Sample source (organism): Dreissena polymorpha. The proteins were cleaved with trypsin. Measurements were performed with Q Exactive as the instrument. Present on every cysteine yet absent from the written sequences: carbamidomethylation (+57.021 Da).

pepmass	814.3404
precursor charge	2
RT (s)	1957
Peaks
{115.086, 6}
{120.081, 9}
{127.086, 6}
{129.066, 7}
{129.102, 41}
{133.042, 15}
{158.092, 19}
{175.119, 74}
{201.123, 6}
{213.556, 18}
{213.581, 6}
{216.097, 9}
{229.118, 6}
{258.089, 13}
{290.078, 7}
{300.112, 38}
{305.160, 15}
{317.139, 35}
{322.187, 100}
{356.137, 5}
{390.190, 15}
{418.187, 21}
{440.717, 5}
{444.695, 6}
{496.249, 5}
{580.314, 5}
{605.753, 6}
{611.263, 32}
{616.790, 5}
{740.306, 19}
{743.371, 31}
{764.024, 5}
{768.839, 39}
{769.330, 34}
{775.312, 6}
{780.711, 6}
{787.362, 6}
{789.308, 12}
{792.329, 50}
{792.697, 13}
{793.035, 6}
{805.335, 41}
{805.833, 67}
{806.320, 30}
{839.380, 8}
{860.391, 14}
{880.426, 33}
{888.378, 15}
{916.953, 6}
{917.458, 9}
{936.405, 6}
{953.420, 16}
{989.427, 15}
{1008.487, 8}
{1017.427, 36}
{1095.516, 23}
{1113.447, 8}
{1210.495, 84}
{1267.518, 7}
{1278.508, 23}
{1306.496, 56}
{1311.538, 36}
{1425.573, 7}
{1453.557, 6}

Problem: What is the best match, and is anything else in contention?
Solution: CRTPCNVECEFR, probability 99%

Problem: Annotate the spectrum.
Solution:
175.119  y1+
322.187  y2+
611.263  y4+
740.306  y5+
839.380  y6+
953.420  y7+
1113.447  y8+
1210.495  y9+
605.753  y9++
1311.538  y10+
317.139  b2+
418.187  b3+
789.308  b6+
888.378  b7+
444.695  b7++
1017.427  b8+
1306.496  b10+
1453.557  b11+
158.092  y1-NH3+
305.160  y2-NH3+
936.405  y7-NH3+
300.112  b2-NH3+
133.042  a1+
390.190  a3+
860.391  a7+
989.427  a8+
1278.508  a10+
1425.573  a11+
805.335  precursor-H2O++
805.833  precursor-NH3++
201.123  internal VE-CO
229.118  internal VE
258.089  internal PC
290.078  internal EC
120.081  Imm-F